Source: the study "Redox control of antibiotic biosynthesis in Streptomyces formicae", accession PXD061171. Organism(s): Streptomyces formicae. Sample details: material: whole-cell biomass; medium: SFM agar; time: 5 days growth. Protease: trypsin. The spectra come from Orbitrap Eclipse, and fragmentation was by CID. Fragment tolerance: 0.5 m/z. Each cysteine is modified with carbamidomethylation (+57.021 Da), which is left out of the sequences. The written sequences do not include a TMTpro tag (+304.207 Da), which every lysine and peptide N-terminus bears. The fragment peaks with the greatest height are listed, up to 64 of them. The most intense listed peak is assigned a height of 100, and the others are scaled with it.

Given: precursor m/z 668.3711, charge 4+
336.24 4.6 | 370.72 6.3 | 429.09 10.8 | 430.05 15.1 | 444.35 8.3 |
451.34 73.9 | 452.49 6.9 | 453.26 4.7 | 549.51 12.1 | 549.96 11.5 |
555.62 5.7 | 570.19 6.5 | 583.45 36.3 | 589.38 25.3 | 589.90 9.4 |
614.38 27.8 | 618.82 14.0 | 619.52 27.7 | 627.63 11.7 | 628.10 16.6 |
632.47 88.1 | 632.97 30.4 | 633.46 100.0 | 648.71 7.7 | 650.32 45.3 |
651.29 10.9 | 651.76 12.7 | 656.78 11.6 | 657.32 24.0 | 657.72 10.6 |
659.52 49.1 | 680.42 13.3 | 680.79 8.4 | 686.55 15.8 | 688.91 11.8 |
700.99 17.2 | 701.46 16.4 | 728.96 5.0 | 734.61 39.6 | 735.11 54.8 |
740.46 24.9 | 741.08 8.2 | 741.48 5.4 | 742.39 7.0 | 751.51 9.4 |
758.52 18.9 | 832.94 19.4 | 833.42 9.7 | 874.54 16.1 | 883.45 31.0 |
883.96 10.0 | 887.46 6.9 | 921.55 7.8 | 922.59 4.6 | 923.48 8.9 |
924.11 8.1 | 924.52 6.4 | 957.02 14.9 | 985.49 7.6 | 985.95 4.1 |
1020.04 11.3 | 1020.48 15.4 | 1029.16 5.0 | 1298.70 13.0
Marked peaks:
451.34 → y1
614.38 → y2
701.46 → y3
758.52 → y4
619.52 → b6++
700.99 → b7++
751.51 → b8++
832.94 → b9++
883.45 → b10++
957.02 → b11++
985.49 → b12++
1029.16 → b13++
740.46 → y4-H2O
887.46 → y5-H2O
742.39 → b8-H2O++
874.54 → b10-H2O++
1020.04 → b13-H2O++
452.49 → y1 M+1
Interpretation: LKDNTGYTYTFGSYK - 0.99
Monoisotopic mass: 2669.4523 Da
Protein: Competence-like protein (KY5_2290, A0A291Q6Y2)
Location: 79-93
Species: Streptomyces formicae
Observed mass: 2669.455 Da